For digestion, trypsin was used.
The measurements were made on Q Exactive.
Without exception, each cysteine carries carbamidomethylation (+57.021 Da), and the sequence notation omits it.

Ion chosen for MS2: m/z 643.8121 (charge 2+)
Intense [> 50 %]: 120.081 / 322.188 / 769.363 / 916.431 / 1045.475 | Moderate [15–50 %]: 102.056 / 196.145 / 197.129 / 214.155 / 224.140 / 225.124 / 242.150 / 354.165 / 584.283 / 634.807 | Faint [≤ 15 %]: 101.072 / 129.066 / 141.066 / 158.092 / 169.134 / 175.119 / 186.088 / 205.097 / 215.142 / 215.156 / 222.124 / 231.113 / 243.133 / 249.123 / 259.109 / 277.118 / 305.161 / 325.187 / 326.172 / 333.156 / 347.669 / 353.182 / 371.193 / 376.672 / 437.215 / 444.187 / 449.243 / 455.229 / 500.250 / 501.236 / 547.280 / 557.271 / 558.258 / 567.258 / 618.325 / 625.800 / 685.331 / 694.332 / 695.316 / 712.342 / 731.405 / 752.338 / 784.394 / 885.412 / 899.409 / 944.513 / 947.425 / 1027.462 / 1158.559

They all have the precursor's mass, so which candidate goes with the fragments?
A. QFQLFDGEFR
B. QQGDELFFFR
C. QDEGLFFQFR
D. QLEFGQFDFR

Option D, QLEFGQFDFR.

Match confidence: high
Interpreted peaks:
| m/z | ion |
|---|---|
| 101.072 | a1 |
| 102.056 | imm(E) |
| 120.081 | imm(F) |
| 158.092 | y1-17 |
| 175.119 | y1 |
| 186.088 | internal GQ |
| 205.097 | internal FG |
| 214.155 | a2 |
| 215.142 | internal LE-28 |
| 215.156 | a2 13C |
| 224.140 | b2-18 |
| 225.124 | b2-17 |
| 242.150 | b2 |
| 243.133 | internal LE |
| 249.123 | internal EF-28 |
| 259.109 | internal EF-18 |
| 277.118 | internal EF |
| 305.161 | y2-17 |
| 322.188 | y2 |
| 333.156 | internal FGQ |
| 347.669 | y5-18^2+ |
| 353.182 | b3-18 |
| 354.165 | b3-17 |
| 371.193 | b3 |
| 376.672 | y6-17^2+ |
| 437.215 | y3 |
| 500.250 | b4-18 |
| 501.236 | b4-17 |
| 557.271 | b5-18 |
| 558.258 | b5-17 |
| 567.258 | y4-17 |
| 584.283 | y4 |
| 634.807 | precursor-18^2+ |
| 685.331 | b6-18 |
| 694.332 | y5-18 |
| 695.316 | y5-17 |
| 712.342 | y5 |
| 752.338 | y6-17 |
| 769.363 | y6 |
| 899.409 | y7-17 |
| 916.431 | y7 |
| 947.425 | b8-18 |
| 1027.462 | y8-18 |
| 1045.475 | y8 |
| 1158.559 | y9 |